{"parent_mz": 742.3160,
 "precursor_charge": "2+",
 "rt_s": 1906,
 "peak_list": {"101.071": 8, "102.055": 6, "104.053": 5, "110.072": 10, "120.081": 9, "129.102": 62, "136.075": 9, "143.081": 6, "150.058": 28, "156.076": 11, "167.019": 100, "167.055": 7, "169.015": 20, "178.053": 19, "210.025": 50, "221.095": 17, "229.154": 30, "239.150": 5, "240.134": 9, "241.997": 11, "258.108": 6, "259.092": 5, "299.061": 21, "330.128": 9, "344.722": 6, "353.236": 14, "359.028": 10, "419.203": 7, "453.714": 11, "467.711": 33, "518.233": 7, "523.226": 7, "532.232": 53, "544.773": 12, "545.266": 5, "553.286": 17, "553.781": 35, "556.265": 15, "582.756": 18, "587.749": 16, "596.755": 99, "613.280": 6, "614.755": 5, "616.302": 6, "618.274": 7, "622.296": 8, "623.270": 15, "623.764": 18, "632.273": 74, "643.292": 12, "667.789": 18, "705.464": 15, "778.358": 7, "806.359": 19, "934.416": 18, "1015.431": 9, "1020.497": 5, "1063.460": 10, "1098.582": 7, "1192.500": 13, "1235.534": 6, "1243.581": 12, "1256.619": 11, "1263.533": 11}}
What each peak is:
* 150.058 = y1
* 221.095 = y2
* 419.203 = b3
* 556.265 = b4
* 643.292 = b5
* 806.359 = b6
* 934.416 = b7
* 467.711 = b7++
* 1063.460 = b8
* 532.232 = b8++
* 1192.500 = b9
* 596.755 = b9++
* 1263.533 = b10
* 632.273 = b10++
* 667.789 = b11++
* 523.226 = b8-H2O++
* 587.749 = b9-H2O++
* 623.270 = b10-H2O++
* 623.764 = b10-NH3++
* 778.358 = a6
* 143.081 = int. AA
* 258.108 = int. QE
* 259.092 = int. EE
* 330.128 = int. EEA
* 101.071 = Q immonium
* 102.055 = E immonium
* 104.053 = M immonium
* 110.072 = H immonium
* 120.081 = F immonium
* 136.075 = Y immonium
Peptide call: FRDHSYQEEAAM
P(correct): 99%
Modified residues: none
Molecular formula: C63H90N18O22S
Monoisotopic mass: 1482.6198 Da
Mass error: -1.6 ppm
Bonds covered: 9 of 11
Organism: Homo sapiens
Precursor neutral mass: 1482.617 Da
Order not shown by the fragments: F1-D3

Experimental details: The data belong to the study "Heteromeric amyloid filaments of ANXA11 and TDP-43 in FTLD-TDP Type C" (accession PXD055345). The analysed material came from Homo sapiens. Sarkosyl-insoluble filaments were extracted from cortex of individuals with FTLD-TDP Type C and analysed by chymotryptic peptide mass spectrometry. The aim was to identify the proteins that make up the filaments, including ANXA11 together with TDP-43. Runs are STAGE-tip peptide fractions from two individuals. Sample details: material: prefrontal cortex, sarkosyl-insoluble filament extract; clinical group: FTLD-TDP type C; extract: sarkosyl-insoluble, chymotrypsin digest; fraction: 1. Digestion protease: chymotrypsin. MS instrument: Q Exactive Plus | fragmentation: HCD.